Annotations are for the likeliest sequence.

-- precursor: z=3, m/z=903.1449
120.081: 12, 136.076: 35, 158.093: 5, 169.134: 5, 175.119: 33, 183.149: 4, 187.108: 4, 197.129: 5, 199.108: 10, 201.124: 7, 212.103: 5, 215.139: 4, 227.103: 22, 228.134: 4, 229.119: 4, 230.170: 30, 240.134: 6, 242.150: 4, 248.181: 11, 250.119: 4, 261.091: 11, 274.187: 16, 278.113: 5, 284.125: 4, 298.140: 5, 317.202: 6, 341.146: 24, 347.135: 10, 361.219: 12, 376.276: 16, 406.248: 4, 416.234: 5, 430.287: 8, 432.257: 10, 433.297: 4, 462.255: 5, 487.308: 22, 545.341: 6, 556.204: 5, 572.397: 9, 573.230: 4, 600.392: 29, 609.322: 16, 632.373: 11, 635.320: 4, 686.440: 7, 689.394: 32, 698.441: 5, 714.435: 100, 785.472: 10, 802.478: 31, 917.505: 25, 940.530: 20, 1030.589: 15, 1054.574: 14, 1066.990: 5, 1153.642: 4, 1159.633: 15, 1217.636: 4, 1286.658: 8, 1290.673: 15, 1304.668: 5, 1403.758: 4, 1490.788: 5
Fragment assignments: y_1+ at 175.119, y_2+ at 274.187, y_3+ at 361.219, y_4+ at 432.257, y_5+ at 545.341, y_6+ at 632.373, y_7+ at 689.394, y_8+ at 802.478, y_9+ at 917.505, y_10+ at 1030.589, y_11+ at 1159.633, y_12+ at 1290.673, y_13+ at 1403.758, y_14+ at 1490.788, b_1+ at 317.202, b_2+ at 430.287, b_3+ at 487.308, b_4+ at 600.392, b_5+ at 714.435, b_7+ at 940.530, b_8+ at 1054.574, b_9+ at 1217.636, b_10+ at 1304.668, y_1-NH3+ at 158.093, b_10-H2O+ at 1286.658, a_4+ at 572.397, a_5+ at 686.440, int. SV at 187.108, int. PE-CO at 199.108, int. SL at 201.124, int. NP at 212.103, int. PE at 227.103, int. IN at 228.134, int. ID at 229.119, int. NY-CO at 250.119, int. ME at 261.091, int. NY at 278.113, int. NPE at 341.146, Imm-Y at 136.076, whole tag at 230.170
Best hit: (tmt)-SLGINPENYSLMEIDLGSLASVR
Confidence: very high, 99%
Mods: a TMT 6/10/11-plex tag on the N-terminus
Chemical formula: C115[13C]4H196N29[15N]O39S
Calculated monoisotopic mass: 2706.4101 Da
Error: +1.0 ppm
Intensity explained: 80%
Neutral mass: 2706.413 Da
Order not shown by the fragments: P6-E7

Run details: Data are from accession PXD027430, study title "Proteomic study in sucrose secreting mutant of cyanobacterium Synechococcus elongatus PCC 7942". Material from Synechococcus elongatus PCC 7942 = FACHB-805 was analysed. Recorded for this sample: strain: PCC 7942. The protease used was trypsin. Acquired on Q Exactive HF.